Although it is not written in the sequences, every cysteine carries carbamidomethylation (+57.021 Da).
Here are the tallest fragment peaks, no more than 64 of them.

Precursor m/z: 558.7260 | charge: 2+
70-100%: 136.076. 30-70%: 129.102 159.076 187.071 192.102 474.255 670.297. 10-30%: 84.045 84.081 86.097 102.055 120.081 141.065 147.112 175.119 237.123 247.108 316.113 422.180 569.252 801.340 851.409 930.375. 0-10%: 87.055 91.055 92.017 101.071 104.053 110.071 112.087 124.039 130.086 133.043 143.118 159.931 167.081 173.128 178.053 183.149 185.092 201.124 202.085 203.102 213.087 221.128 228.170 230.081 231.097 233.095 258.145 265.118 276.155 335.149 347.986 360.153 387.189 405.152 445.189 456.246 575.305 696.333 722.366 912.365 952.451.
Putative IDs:
- GEEMTFSCR (0.99)
Monoisotopic mass: 1115.4376 Da
Precursor error: -0.1 ppm
Matched intensity: 40%
Cleavages seen: 7 of 8
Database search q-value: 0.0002
Protein's organism: Homo sapiens
Neutral mass: 1115.437 Da
Order taken from the database: G1-E2
Annotation: 84.045 = E-H2O immonium, 102.055 = E immonium, 104.053 = M immonium, 112.087 = R-NH3 immonium, 120.081 = F immonium, 133.043 = C(cam) immonium, 159.076 = a2, 175.119 = y1, 187.071 = b2, 316.113 = b3, 335.149 = y2, 405.152 = y3-NH3, 422.180 = y3, 569.252 = y4, 670.297 = y5, 801.340 = y6, 912.365 = y7-H2O, 930.375 = y7

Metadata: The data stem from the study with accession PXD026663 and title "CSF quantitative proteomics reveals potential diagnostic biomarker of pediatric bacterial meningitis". Sample origin: Homo sapiens. Enzymatic digestion was performed using trypsin. Run on Q Exactive. Fragment m/z values are singly charged equivalents where a charge could be assigned, and as recorded otherwise.